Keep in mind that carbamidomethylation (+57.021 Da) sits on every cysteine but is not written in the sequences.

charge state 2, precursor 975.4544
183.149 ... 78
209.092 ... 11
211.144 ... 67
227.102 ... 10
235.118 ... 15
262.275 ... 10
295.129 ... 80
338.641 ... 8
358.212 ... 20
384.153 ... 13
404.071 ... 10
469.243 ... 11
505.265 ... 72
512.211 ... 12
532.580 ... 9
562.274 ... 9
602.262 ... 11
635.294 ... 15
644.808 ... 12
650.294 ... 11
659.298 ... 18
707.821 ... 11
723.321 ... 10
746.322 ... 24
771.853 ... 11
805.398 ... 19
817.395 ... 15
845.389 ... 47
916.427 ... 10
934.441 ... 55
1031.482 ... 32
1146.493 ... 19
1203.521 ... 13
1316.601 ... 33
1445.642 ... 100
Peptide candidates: {"AGPNGDPHVWDGLEPIFE": 0.99}
Elemental formula: C89H124N22O28
Calculated mass: 1948.8955 Da
Error: -0.7 ppm
Share of listed intensity explained: 76%
Protein: Putative oxysterol-binding protein (CTHT_0014900, G0S1U9)
Location: 1227-1244
Organism: Chaetomium thermophilum
Precursor neutral mass: 1948.894 Da
Order not shown by the fragments: A1-D6, P7-H8, W10-D11, F17-E18
Assigned peaks:
183.149 ... 78 <PI-CO internal>
209.092 ... 11 <EP-H2O internal>
211.144 ... 67 <PI internal>
227.102 ... 10 <EP internal>
235.118 ... 15 <PH internal>
262.275 ... 10 <unknown>
295.129 ... 80 <y2>
338.641 ... 8 <unknown>
358.212 ... 20 <PIF internal>
384.153 ... 13 <PNGD internal>
404.071 ... 10 <unknown>
469.243 ... 11 <unknown>
505.265 ... 72 <y4>
512.211 ... 12 <b6>
532.580 ... 9 <unknown>
562.274 ... 9 <unknown>
602.262 ... 11 <b12++>
635.294 ... 15 <PHVWD internal>
644.808 ... 12 <unknown>
650.294 ... 11 <b13-NH3++>
659.298 ... 18 <unknown>
707.821 ... 11 <unknown>
723.321 ... 10 <b14++>
746.322 ... 24 <b8>
771.853 ... 11 <b15++>
805.398 ... 19 <unknown>
817.395 ... 15 <a9>
845.389 ... 47 <b9>
916.427 ... 10 <unknown>
934.441 ... 55 <unknown>
1031.482 ... 32 <unknown>
1146.493 ... 19 <b11>
1203.521 ... 13 <b12>
1316.601 ... 33 <b13>
1445.642 ... 100 <b14>

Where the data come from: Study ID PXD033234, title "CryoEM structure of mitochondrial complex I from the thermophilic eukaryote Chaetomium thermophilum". The sample was taken from Thermochaetoides thermophila. Sample conditions: material: purified mitochondrial complex I. enzyme=trypsin. The measurements used Orbitrap Fusion Lumos as the mass spectrometer and HCD for fragmentation.